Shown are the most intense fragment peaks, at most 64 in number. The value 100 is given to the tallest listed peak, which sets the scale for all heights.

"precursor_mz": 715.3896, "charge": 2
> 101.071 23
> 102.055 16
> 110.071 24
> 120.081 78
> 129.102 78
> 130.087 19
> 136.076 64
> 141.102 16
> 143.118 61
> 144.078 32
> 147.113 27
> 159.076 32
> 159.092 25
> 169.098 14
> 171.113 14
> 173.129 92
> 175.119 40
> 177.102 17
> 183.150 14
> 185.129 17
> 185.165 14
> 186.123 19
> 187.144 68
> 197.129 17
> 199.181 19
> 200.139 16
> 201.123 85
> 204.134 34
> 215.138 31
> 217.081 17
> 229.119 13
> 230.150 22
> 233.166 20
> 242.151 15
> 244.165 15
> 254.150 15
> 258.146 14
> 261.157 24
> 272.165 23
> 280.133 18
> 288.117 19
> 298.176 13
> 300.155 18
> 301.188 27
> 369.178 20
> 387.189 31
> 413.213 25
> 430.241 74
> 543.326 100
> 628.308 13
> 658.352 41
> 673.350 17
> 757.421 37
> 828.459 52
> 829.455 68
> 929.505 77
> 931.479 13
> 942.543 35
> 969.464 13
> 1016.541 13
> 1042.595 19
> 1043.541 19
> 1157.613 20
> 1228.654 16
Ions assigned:
175.119 → y1 +R
829.455 → y7
942.543 → y8 +L
658.352 → b7
101.071 → Q immonium
102.055 → E immonium
Peptide: TSEAVLGLLE[+57.0215]QGR (confidence 20%); else TKVNLEEQGRQK (confidence 20%)
Precursor neutral mass: 1428.765 Da

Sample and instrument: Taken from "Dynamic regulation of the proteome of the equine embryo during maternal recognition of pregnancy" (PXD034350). Taxon: Equus caballus. The sample: material: embryo (conceptus). Enzyme used for proteolysis: trypsin. Instrument = Q Exactive HF; fragmentation = HCD.